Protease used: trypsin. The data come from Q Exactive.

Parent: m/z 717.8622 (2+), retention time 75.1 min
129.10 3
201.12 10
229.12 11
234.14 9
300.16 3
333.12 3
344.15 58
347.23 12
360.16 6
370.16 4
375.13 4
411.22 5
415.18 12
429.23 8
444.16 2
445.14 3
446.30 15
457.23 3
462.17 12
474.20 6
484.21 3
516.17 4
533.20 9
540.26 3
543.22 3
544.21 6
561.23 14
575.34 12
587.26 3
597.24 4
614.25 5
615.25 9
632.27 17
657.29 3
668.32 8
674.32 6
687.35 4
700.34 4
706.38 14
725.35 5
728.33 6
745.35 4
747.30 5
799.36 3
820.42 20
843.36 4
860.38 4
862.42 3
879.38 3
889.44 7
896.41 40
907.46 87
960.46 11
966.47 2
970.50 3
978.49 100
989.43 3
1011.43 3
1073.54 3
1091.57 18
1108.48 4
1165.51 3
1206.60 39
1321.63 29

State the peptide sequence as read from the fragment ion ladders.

Precursor (2+) at m/z 717.8622: neutral mass 1433.710 Da.

y-ion ladder, read starting at the C-terminus, from H2O plus a proton (19.018):
y2 234.14: +215.12 = tentatively K + S, order unknown
y3 347.23: +113.09 = L/I
y4 446.30: +99.07 = V
y5 575.34: +129.04 = E
y6 706.38: +131.04 = M
y7 820.42: +114.04 = N
y8 907.46: +87.04 = S
y9 978.49: +71.03 = A
y10 1091.57: +113.08 = L/I
y11 1206.60: +115.03 = D
y12 1321.63: +115.03 = D
From: last y ion; to: whole peptide (MH+); difference: 113.09 = L/I

b-ion ladder, read starting at the N-terminus, from a single proton (1.007):
b2 229.12: +228.11 = tentatively D + L/I, or E + V, or M + P, order unknown
b3 344.15: +115.03 = D
b4 457.23: +113.08 = L/I
b? 860.38: +403.15 = unidentified residues
b? 989.43: +129.05 = E

So far the sequence reads LDDLASNMEVL[gap 215.12], with masses in place of the unread parts. Any L could be I.

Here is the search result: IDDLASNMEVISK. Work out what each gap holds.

SK accounts for the 215.12 gap (calc. 215.127).
The peptide's calculated mass is 1433.707 Da.

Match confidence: 0.99
Peak identities:
mz,ion
978.49,y(9)+
907.46,y(8)+
344.15,b(3)+
1206.60,y(11)+
1321.63,y(12)+
820.42,y(7)+
1091.57,y(10)+
446.30,y(4)+
706.38,y(6)+
462.17,SNME internal
347.23,y(3)+
575.34,y(5)+
415.18,DDLA internal
229.12,b(2)+
201.12,a(2)+
234.14,y(2)+
429.23,a(4)+
889.44,y(8)-H2O+
474.20,NMEV internal
360.16,MEV internal
375.13,NME internal
843.36,b(8)-NH3+
860.38,b(8)+
457.23,b(4)+
989.43,b(9)+
333.12,SNM internal
129.10,y(1)-H2O+
300.16,DLA internal